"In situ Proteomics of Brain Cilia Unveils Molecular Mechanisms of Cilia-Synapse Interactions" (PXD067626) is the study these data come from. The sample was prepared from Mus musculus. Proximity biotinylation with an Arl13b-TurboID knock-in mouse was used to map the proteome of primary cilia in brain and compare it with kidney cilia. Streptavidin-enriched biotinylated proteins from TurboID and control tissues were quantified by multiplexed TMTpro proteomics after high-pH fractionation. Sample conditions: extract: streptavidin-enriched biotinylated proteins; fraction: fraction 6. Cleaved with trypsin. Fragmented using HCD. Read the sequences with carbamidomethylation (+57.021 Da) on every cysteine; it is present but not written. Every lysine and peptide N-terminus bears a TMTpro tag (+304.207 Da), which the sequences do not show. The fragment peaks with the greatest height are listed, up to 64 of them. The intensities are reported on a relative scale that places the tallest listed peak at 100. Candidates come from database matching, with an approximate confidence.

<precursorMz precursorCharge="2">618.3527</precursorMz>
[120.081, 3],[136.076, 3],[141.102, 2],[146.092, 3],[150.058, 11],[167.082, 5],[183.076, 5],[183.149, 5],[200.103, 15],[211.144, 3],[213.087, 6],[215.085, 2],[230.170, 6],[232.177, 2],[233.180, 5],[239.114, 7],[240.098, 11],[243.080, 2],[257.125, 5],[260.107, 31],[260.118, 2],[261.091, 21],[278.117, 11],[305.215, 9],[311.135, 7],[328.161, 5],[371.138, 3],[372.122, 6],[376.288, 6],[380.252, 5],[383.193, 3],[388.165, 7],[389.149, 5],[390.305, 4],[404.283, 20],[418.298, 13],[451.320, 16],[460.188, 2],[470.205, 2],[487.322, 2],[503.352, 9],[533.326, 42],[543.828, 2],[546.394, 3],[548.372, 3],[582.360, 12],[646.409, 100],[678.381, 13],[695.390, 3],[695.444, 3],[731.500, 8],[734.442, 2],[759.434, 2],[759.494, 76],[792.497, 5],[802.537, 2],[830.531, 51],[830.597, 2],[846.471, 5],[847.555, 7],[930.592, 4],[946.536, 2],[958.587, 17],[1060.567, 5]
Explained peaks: 150.058 y1; 200.103 AQ internal; 257.125 QQ internal; 260.107 y2-H2O; 261.091 y2-NH3; 278.117 y2; 305.215 intact tag; 328.161 AQQ internal; 388.165 y3-H2O; 389.149 y3-NH3; 390.305 a1; 418.298 b1; 460.188 y4-NH3; 533.326 b2; 646.409 b3; 731.500 a4; 759.494 b4; 802.537 a5; 830.531 b5; 930.592 a6; 958.587 b6
Assignment: LDLIAQQM (0.99)
Chemical formula: C48[13C]7H95N11[15N]2O16S | Calculated monoisotopic mass: 1234.6916 Da | Mass error: -0.6 ppm | Share of listed intensity explained: 66% | Backbone bonds with an ion: 7 of 7 | Protein match: V-type proton ATPase subunit E 1 (Atp6v1e1, P50518) | Protein positions: 200-207 | Precursor neutral mass: 1234.691 Da | Order not fixed by the main ion series: none